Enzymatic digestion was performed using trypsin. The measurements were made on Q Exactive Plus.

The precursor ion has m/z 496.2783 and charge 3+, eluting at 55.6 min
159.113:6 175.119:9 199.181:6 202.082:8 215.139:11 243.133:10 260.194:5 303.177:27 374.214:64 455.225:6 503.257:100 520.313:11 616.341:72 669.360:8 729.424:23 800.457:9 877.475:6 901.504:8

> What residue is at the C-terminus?
Arginine (R)

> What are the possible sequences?
1) NSLSAITALLEAGAR (99%)

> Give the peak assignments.
175.119 = y1, 202.082 = b2, 215.139 = int. IT, 243.133 = int. LE, 303.177 = y3, 374.214 = y4, 455.225 = b5-H2O, 503.257 = y5, 616.341 = y6, 669.360 = b7-H2O, 729.424 = y7, 800.457 = y8, 901.504 = y9

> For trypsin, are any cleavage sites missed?
Zero missed sites.

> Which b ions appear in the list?
b2.

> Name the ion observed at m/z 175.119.
Peak at m/z 175.119, assigned y1: the last residue (R), charge 1+.